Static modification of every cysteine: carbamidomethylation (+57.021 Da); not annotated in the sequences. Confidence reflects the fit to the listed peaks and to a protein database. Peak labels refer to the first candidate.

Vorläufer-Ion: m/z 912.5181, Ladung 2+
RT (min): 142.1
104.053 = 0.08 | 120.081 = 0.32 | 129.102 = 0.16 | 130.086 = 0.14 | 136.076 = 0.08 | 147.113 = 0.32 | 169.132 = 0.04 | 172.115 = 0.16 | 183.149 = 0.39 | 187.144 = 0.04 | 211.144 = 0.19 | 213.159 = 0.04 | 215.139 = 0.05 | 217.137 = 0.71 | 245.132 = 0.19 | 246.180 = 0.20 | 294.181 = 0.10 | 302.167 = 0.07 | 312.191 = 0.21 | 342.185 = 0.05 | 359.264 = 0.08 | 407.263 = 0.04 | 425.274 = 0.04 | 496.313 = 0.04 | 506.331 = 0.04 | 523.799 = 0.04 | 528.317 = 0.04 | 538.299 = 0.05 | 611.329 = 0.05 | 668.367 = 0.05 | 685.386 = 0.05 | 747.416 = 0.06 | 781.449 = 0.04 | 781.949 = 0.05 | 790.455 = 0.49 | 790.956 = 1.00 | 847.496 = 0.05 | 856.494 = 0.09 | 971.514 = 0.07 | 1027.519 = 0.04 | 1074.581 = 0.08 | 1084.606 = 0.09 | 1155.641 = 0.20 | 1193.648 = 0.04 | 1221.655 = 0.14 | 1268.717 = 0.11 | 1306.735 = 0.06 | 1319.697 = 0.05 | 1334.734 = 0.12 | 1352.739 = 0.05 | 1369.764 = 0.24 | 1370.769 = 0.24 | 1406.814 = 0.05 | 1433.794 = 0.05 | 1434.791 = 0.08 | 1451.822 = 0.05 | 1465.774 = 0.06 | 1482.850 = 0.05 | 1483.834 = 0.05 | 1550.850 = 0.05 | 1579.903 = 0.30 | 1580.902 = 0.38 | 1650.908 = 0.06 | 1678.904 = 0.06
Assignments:
y1 +K	147.113
y2 +V	246.180
y3 +L	359.264
y4 +F	506.331
y8	971.514
y9 +L	1084.606
y10 +A	1155.641
y11 +L	1268.717
y12 +T	1369.764
y12²⁺	685.386
y13 +I	1482.850
y14 +P	1579.903
y14²⁺	790.455
b2 +MI	245.132
b3 +P	342.185
b13	1465.774
y1-H2O	129.102
y1-NH3	130.086
y12-NH3	1352.739
y14-H2O²⁺	781.449
y14-NH3²⁺	781.949
b5-H2O	538.299
a2	217.137
int(IP-CO)	183.149
int(IT-CO)	187.144
int(IP)	211.144
int(LV)	213.159
int(IT)	215.139
int(PIT-H2O)	294.181
int(PIT)	312.191
int(IPIT)	425.274
int(PITLA)	496.313
imm(M)	104.053
imm(F)	120.081
y12+i	1370.769
y14+i	1580.902
Proposed peptide: MIPITLALDNTLFLVK with a sodium ion in place of a proton (+21.982 Da) (unlocalised) (0.90)
Precursor neutral mass: 1823.022 Da

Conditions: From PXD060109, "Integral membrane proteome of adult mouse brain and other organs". Organism: Mus musculus. Sample conditions: genotype: wild type; material: intestine; extract: integral membrane fraction (carbonate-extracted); time: adult. Peptides were produced with trypsin as the protease.